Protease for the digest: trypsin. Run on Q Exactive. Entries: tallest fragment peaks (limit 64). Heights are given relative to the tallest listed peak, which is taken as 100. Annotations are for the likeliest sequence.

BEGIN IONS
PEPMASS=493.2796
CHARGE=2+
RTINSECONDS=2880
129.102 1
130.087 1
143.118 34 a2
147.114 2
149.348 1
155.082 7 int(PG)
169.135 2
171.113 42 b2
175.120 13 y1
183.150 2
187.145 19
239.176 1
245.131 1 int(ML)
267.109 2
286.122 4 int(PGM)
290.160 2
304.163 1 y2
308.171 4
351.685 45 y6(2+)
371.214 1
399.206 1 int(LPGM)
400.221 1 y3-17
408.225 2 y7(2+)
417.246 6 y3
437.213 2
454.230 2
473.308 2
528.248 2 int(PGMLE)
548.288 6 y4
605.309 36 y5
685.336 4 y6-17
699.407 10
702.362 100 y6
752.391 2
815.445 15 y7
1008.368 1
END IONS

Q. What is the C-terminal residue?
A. Arginine, i.e. R.

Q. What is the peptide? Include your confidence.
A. AVLPGMLER [firm]